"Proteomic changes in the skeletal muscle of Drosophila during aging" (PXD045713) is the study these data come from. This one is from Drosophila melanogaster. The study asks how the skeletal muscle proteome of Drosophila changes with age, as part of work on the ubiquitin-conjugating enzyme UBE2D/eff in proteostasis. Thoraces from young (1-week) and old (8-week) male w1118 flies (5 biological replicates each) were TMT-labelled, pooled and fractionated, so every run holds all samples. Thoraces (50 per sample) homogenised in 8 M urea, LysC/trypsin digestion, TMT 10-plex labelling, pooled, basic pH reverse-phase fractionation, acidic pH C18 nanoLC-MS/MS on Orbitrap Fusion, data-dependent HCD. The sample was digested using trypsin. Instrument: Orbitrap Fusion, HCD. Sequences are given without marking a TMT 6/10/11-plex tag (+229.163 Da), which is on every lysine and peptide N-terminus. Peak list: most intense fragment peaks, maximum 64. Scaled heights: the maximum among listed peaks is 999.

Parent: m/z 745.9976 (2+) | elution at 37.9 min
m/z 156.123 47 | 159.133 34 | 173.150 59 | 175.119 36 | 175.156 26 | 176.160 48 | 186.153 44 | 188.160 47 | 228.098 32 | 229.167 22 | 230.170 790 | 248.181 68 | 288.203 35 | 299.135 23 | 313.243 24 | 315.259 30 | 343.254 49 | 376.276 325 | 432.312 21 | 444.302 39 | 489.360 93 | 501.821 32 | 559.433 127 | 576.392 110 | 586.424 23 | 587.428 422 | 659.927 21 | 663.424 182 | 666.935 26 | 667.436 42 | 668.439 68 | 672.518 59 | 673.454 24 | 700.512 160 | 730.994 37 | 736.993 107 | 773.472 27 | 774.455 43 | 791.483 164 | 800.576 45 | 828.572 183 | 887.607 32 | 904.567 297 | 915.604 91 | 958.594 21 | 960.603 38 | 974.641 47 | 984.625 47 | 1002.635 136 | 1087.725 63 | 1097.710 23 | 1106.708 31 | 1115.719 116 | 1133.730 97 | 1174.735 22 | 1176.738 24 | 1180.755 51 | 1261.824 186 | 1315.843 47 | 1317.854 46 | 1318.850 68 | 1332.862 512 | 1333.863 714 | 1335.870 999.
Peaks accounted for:
ion	m/z
y(1)+ +K	376.276
y(2)+ +L	489.360
y(3)+ +S	576.392
y(4)+ +S	663.424
y(5)+ +Q	791.483
y(6)+ +L	904.567
b(1)+ +K	587.428
b(2)+ +L	700.512
b(3)+ +Q	828.572
b(4)+ +S	915.604
b(5)+ +S	1002.635
b(5)++	501.821
b(6)+ +L	1115.719
y(5)-H2O+	773.472
y(5)-NH3+	774.455
b(5)-H2O+	984.625
b(6)-H2O+	1097.710
a(1)+	559.433
a(2)+	672.518
a(3)+	800.576
a(4)+	887.607
a(5)+	974.641
a(6)+	1087.725
precursor-H2O++	736.993
intact tag	230.170
Putative peptide: KLQSSLK [99%]
Modifications: only the fixed ones
Calculated mass: 1489.9800 Da
Mass error: +0.4 ppm
Intensity explained: 50%